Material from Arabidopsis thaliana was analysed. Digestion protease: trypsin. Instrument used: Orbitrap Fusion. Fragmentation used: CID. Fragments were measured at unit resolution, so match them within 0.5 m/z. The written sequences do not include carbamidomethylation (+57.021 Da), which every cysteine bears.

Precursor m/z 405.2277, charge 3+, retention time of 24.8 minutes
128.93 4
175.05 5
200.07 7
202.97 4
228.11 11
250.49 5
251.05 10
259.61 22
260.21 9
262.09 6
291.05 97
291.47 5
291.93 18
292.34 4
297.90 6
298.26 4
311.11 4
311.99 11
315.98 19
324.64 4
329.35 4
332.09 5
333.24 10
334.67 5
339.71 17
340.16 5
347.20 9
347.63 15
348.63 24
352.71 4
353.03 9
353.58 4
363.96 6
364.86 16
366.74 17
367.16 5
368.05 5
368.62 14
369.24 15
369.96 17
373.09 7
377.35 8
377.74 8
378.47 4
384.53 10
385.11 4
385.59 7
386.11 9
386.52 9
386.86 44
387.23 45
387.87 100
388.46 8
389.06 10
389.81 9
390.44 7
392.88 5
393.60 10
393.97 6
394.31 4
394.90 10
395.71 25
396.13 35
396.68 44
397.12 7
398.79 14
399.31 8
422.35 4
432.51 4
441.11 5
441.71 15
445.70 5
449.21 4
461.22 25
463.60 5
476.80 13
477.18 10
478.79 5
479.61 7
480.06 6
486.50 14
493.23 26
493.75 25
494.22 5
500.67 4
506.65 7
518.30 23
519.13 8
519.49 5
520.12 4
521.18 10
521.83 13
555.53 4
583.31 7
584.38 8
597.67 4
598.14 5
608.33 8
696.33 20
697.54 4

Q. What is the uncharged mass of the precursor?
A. The neutral mass is 1212.661 Da, from (m/z − 1.00728) × 3.

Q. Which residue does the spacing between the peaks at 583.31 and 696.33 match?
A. The spacing comes out at 113.02. That corresponds to leucine or isoleucine (L/I), residue mass 113.08.

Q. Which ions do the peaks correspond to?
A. 461.22 y(4) | 348.63 b(6)(2+) | 518.30 y(5) | 259.61 y(5)(2+) | 696.33 b(6) | 366.74 y(7)(2+) | 476.80 b(9)(2+) | 228.11 a(2) | 333.24 y(3) | 519.13 y(5) isotope | 399.31 parent-18(3+) | 583.31 b(5) | 262.09 y(2) | 175.05 y(1)

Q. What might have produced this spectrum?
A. VRPETIGQASR
Confidence: very strong, 99%

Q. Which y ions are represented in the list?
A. y1, y2, y3, y4, y5 and y7.